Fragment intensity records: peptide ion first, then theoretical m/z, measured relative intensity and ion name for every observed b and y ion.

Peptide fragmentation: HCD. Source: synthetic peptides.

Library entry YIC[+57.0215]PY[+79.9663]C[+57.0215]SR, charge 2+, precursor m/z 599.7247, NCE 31
175.119 5 y(1)
262.151 3 y(2)
277.155 18 b(2)
381.636 27 y(5)^2+
422.182 4 y(3)
437.185 8 b(3)
461.651 62 y(6)^2+
665.211 10 y(4)
762.264 100 y(5)
922.295 56 y(6)

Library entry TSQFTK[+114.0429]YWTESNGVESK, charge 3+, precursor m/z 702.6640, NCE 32
147.113 26 y(1)
189.087 25 b(2)
234.145 42 y(2)
317.146 14 b(3)
363.187 30 y(3)
462.256 9 y(4)
464.214 18 b(4)
519.277 28 y(5)
565.262 7 b(5)
633.320 28 y(6)
720.352 78 y(7)
771.365 6 y(12)^2+
807.400 7 b(6)
849.395 62 y(8)
950.443 100 y(9)
970.463 9 b(7)
1136.522 52 y(10)
1299.585 32 y(11)

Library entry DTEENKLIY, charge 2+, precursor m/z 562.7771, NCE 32
182.081 100 y(1)
217.082 25 b(2)
295.165 26 y(2)
346.124 6 b(3)
359.156 3 b(6)^2+
415.698 1 b(7)^2+
475.167 11 b(4)
536.344 6 y(4)
589.210 17 b(5)
650.387 7 y(5)
717.305 26 b(6)
779.430 9 y(6)
830.389 99 b(7)
908.472 10 y(7)
943.473 19 b(8)

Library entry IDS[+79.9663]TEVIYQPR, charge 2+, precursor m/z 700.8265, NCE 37
175.119 11 y(1)
229.118 19 b(2)
272.172 42 y(2)
396.117 3 b(3)
400.230 18 y(3)
563.294 87 y(4)
626.207 3 b(5)
676.378 100 y(5)
775.446 89 y(6)
904.489 41 y(7)
1005.536 14 y(8)

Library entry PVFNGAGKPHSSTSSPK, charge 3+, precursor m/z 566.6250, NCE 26
147.113 2 y(1)
197.128 25 b(2)
244.166 4 y(2)
344.197 5 b(3)
458.240 4 b(4)
464.230 11 y(9)^2+
503.267 2 b(10)^2+
556.788 5 y(11)^2+
592.307 4 y(12)^2+
620.818 14 y(13)^2+
677.839 25 y(14)^2+
693.341 4 y(7)
727.855 4 b(15)^2+
751.373 100 y(15)^2+
771.415 2 b(8)
800.908 12 y(16)^2+
927.453 9 y(9)

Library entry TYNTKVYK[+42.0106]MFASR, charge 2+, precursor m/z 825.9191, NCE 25
175.119 7 y(1)
262.151 6 y(2)
265.118 18 b(2)
333.188 11 y(3)
379.161 7 b(3)
480.209 18 b(4)
586.318 13 y(9)^2+
608.304 12 b(5)
611.297 14 y(5)
636.842 18 y(10)^2+
693.864 64 y(11)^2+
707.372 33 b(6)
775.395 6 y(12)^2+
781.403 18 y(6)
870.436 6 b(7)
944.466 90 y(7)
1040.541 6 b(8)
1043.534 100 y(8)
1171.629 32 y(9)
1272.677 14 y(10)
1386.720 12 y(11)

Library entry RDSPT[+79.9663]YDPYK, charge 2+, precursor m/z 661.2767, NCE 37
147.113 41 y(1)
272.135 14 b(2)
310.176 42 y(2)
359.167 12 b(3)
407.229 100 y(3)
456.220 2 b(4)
522.256 6 y(4)
637.234 1 b(5)
685.319 5 y(5)
915.324 15 b(7)

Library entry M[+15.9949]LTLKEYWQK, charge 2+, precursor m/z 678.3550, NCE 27
147.113 62 y(1)
261.127 89 b(2)
275.171 35 y(2)
362.174 42 b(3)
441.229 4 y(6)^2+
461.251 30 y(3)
475.258 8 b(4)
497.771 5 y(7)^2+
541.273 9 b(8)^2+
548.295 43 y(8)^2+
603.353 6 b(5)
604.837 9 y(9)^2+
605.302 13 b(9)^2+
624.314 42 y(4)
732.396 25 b(6)
753.357 49 y(5)
881.452 63 y(6)
895.459 32 b(7)
994.536 55 y(7)
1081.539 37 b(8)
1095.583 100 y(8)
1208.667 7 y(9)
1209.597 28 b(9)